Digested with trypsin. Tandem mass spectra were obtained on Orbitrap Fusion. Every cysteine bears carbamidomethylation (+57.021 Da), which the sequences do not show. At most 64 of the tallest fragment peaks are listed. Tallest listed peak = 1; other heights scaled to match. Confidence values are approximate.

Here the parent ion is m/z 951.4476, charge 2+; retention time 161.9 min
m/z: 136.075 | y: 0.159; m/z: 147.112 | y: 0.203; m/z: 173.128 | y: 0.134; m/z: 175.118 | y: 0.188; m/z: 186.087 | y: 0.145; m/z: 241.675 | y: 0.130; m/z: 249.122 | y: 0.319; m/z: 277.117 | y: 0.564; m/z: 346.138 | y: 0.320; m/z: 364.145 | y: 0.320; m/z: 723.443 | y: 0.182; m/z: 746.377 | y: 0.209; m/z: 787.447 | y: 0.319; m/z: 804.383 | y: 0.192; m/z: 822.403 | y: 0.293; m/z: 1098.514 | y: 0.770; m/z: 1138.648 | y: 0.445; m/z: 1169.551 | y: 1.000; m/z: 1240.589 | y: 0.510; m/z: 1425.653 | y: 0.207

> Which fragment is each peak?
y10 at 1169.55; y9 at 1098.51; b2 at 277.12; y11 at 1240.59; b3-H2O at 346.14; b3 at 364.15; a2 at 249.12; y7 at 822.40; y13 at 1425.65; y1 at 147.11; b8 at 804.38; NA internal at 186.09

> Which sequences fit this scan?
FESLNAAAFESCLDTVK
Confidence: 0.99

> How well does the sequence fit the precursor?
The calculated m/z comes out at 951.4511, for an error of -3.7 ppm.